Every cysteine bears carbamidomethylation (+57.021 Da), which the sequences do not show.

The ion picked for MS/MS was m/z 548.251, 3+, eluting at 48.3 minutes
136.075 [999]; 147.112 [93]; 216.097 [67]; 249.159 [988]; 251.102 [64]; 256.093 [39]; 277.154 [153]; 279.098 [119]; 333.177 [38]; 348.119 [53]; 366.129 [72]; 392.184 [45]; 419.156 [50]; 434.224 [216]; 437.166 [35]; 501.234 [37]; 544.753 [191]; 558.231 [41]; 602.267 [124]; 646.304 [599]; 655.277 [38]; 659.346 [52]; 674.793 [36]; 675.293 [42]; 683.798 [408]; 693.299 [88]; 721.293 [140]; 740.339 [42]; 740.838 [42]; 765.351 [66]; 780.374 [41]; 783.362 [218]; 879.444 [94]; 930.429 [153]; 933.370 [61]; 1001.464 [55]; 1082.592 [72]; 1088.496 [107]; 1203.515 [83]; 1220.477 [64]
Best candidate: YIYDSAFHPDTGEK (confidence 99%)
Matched intensity: 86% | Protein's organism: Homo sapiens | Measured neutral mass: 1641.731 Da
Peak assignments:
136.075 [999] immonium Y; 147.112 [93] y1; 216.097 [67] unknown; 249.159 [988] a2; 251.102 [64] internal YD-CO; 256.093 [39] unknown; 277.154 [153] b2; 279.098 [119] internal YD; 333.177 [38] y3; 348.119 [53] internal YDS-H2O; 366.129 [72] internal YDS; 392.184 [45] y7 2+; 419.156 [50] unknown; 434.224 [216] y4; 437.166 [35] internal YDSA; 501.234 [37] y9 2+; 544.753 [191] y10 2+; 558.231 [41] unknown; 602.267 [124] y11 2+; 646.304 [599] y6; 655.277 [38] unknown; 659.346 [52] unknown; 674.793 [36] y12-H2O 2+; 675.293 [42] b12-H2O 2+; 683.798 [408] y12 2+; 693.299 [88] unknown; 721.293 [140] unknown; 740.339 [42] y13 2+; 740.838 [42] y13 2+ iso1; 765.351 [66] y7-H2O; 780.374 [41] unknown; 783.362 [218] y7; 879.444 [94] unknown; 930.429 [153] y8; 933.370 [61] unknown; 1001.464 [55] y9; 1082.592 [72] unknown; 1088.496 [107] y10; 1203.515 [83] y11; 1220.477 [64] unknown

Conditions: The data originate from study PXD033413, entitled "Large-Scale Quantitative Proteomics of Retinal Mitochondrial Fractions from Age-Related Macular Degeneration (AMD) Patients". The sample was taken from Homo sapiens. Recorded for this sample: material: retinal pigment epithelium, organelle-enriched fraction; clinical group: no AMD (Minnesota Grading System stage 1). Protease used: trypsin. The instrument in this experiment was Orbitrap Fusion Lumos.